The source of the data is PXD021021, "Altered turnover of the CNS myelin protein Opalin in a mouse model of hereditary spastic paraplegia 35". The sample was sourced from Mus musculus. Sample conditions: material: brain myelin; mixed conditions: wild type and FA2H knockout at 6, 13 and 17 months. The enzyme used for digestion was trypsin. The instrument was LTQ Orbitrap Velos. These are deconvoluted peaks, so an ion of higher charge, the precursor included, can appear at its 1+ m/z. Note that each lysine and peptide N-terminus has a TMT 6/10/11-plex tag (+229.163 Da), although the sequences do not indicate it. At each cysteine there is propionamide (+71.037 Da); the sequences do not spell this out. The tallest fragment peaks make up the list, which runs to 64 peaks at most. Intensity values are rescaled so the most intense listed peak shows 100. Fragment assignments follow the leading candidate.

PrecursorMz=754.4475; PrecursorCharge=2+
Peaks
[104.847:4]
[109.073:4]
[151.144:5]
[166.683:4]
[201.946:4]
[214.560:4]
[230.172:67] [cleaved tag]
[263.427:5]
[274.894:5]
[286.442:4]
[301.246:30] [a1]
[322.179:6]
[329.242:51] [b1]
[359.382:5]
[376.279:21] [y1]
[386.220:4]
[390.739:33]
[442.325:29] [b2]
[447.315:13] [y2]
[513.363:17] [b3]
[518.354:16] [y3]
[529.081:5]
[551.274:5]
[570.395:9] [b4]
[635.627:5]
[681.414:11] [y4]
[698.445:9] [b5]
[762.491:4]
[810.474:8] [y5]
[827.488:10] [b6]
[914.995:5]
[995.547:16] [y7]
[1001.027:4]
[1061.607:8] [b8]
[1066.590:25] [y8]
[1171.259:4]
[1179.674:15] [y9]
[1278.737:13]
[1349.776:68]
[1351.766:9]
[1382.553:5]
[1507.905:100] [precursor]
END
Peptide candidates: {"VLAGQEYAAK": "99%"}
Modifications: only the fixed ones; Share of listed intensity explained: 68%; Protein's organism: Mus musculus; Precursor neutral mass: 1506.880 Da; Order not fixed by the main ion series: none